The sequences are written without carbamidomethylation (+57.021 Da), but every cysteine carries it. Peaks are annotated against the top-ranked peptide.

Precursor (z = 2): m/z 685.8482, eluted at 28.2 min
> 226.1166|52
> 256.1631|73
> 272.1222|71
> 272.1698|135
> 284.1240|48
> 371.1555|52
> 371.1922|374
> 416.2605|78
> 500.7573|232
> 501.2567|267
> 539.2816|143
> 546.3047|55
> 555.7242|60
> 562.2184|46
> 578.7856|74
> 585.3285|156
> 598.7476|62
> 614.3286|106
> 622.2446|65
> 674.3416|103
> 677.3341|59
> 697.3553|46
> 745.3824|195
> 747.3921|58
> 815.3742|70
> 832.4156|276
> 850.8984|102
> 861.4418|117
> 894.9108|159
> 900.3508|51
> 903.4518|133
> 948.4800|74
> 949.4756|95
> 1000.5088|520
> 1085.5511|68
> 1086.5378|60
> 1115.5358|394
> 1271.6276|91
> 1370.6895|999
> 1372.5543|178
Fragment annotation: 256.1631 = b3; 272.1222 = internal-GVD; 284.1240 = internal-DPA; 371.1555 = internal-DPAS; 371.1922 = b4; 416.2605 = y4; 500.7573 = y10 2+; 501.2567 = y10 2+ iso1; 539.2816 = b6; 674.3416 = y6; 677.3341 = parent-NH3 2+; 697.3553 = b8; 745.3824 = y7; 832.4156 = y8; 903.4518 = y9; 1000.5088 = y10; 1115.5358 = y11; 1271.6276 = y13; 1370.6895 = parent
Candidate peptides:
1. VGVDPASAEEGAIR 0.99
PTMs: none | Elemental formula: C57H95N17O22 | Monoisotopic mass: 1369.6838 Da | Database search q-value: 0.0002 | Protein: Pilus assembly protein CpaD (cpaD, A0A0H3CB87) | Position in protein: 118-131 | Protein's organism: Caulobacter vibrioides | Observed mass: 1369.682 Da | Peptide ends: one end was not made by the enzyme | Order taken from the database: G2-V3, G11-R14

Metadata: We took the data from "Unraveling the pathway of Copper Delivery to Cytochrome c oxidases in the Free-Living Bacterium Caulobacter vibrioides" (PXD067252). Taxonomy: Caulobacter vibrioides NA1000. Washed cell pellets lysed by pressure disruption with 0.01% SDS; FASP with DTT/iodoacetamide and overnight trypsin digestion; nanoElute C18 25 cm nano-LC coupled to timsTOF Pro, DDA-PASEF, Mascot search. The sample: strain: NA1000; material: whole cells. The digest was prepared with trypsin. For these measurements the instrument was timsTOF Pro.